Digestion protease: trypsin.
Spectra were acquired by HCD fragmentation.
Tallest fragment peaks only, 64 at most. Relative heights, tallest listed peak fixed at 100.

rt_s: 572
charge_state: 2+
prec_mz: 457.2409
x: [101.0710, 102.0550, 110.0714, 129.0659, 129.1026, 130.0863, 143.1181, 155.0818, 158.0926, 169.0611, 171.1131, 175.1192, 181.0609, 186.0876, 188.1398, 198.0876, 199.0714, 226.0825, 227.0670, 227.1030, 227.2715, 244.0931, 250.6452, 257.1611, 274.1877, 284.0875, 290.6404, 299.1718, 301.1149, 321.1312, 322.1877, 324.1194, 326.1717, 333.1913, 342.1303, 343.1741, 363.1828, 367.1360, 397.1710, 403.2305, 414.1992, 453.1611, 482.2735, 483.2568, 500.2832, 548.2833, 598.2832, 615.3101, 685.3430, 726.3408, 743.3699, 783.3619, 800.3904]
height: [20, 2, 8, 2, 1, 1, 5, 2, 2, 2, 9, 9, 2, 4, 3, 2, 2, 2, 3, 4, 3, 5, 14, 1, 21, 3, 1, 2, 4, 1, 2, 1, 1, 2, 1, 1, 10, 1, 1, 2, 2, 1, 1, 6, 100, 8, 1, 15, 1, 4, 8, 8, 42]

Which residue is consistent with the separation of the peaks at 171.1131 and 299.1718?
The observed gap, 128.0587, agrees with the residue mass of glutamine (Q), 128.0586.

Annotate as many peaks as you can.
101.0710: immonium Q | 102.0550: immonium E | 143.1181: a2 | 158.0926: y1-NH3 | 171.1131: b2 | 175.1192: y1 | 186.0876: GQ internal | 227.1030: PE internal | 244.0931: QD internal | 250.6452: y4 2+ | 257.1611: y2-NH3 | 274.1877: y2 | 299.1718: b3 | 301.1149: GQD internal | 324.1194: DPE-H2O internal | 326.1717: PEV internal | 342.1303: DPE internal | 363.1828: y6-H2O 2+ | 397.1710: b4-NH3 | 403.2305: y3 | 414.1992: b4 | 482.2735: y4-H2O | 483.2568: y4-NH3 | 500.2832: y4 | 598.2832: y5-NH3 | 615.3101: y5 | 726.3408: y6-NH3 | 743.3699: y6 | 783.3619: y7-NH3 | 800.3904: y7

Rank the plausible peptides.
LGQDPEVR (confidence 99%)

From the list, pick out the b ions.
b2, b3 and b4.

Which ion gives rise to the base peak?
The signal at m/z 500.2832 is annotated y4: the last 4 residues (PEVR), charge 1+.

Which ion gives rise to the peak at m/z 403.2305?
The ion y3 accounts for m/z 403.2305: the last 3 residues (EVR), charge 1+.